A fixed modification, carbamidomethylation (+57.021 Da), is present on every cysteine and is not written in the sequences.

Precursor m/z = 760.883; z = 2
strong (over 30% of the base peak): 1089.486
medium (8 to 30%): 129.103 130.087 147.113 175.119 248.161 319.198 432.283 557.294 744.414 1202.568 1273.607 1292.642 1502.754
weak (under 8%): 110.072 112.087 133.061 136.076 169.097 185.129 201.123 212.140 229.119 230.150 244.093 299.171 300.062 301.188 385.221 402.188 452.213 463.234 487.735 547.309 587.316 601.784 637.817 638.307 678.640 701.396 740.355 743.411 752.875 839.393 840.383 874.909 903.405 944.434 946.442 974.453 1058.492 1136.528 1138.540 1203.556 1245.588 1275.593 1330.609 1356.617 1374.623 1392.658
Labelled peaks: 147.11 is y(1) +K, 248.16 is y(2) +T, 319.20 is y(3) +A, 432.28 is y(4) +I, 547.31 is y(5) +D, 1292.64 is y(11), 229.12 is b(2) +ID, 385.22 is b(3) +R, 740.36 is b(6) +PEE, 452.21 is b(7)++ +Y, 974.45 is b(8) +A, 487.74 is b(8)++, 1089.49 is b(9) +D, 1202.57 is b(10) +I, 601.78 is b(10)++, 1273.61 is b(11) +A, 129.10 is y(1)-H2O, 130.09 is y(1)-NH3, 230.15 is y(2)-H2O, 301.19 is y(3)-H2O, 637.82 is y(11)-H2O++, 638.31 is y(11)-NH3++, 201.12 is a(2), 185.13 is internal IA, 112.09 is Imm-R-NH3, 136.08 is Imm-Y
Putative IDs:
1) IDRPEEYADIATK | 99%
PTMs: none
Calculated monoisotopic mass: 1519.7518 Da
Intensity explained: 73%
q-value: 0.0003
Precursor neutral mass: 1519.751 Da

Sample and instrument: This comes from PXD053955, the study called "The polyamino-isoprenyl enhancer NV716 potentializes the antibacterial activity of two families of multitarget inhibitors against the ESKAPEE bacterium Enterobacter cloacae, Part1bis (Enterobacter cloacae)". Material from Enterobacter cloacae was analysed. Sample details: strain: ATCC 23355; material: cell lysate; extract: streptavidin enrichment of click-labelled proteins. The digest was prepared with trypsin. The instrument was Q Exactive Plus. Fragment m/z values are singly charged equivalents where a charge could be assigned, and as recorded otherwise.